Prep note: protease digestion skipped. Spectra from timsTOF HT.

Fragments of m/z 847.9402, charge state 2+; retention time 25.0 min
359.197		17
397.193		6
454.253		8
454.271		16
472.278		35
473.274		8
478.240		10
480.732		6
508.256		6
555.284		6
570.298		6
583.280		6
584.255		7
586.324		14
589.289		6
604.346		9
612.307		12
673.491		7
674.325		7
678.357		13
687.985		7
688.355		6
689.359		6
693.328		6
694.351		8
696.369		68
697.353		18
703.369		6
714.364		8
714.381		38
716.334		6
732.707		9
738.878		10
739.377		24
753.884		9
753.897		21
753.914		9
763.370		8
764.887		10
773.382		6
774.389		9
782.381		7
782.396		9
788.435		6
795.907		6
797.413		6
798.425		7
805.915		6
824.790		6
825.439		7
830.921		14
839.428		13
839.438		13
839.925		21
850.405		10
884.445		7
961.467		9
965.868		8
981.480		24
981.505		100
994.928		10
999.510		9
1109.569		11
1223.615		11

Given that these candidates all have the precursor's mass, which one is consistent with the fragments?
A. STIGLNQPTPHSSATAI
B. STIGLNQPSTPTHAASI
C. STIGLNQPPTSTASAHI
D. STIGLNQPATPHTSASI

STIGLNQPSTPTHAASI, option B.

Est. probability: 0.99
Labelled peaks: 359.197 is b4; 454.271 is b5-H2O; 472.278 is b5; 478.240 is PTHAA internal; 555.284 is y11++; 586.324 is b6; 612.307 is y12++; 678.357 is y7-H2O; 688.355 is y14-H2O++; 694.351 is b14-H2O++; 696.369 is y7; 697.353 is y14++; 703.369 is b14++; 714.381 is b7; 738.878 is b15++; 753.897 is y15++; 773.382 is b16-H2O++; 782.396 is b16++; 795.907 is y16-NH3++; 797.413 is y8; 839.428 is prec-NH3++; 839.925 is prec-NH3++ iso1; 884.445 is y9; 981.505 is y10; 999.510 is b10; 1109.569 is y11; 1223.615 is y12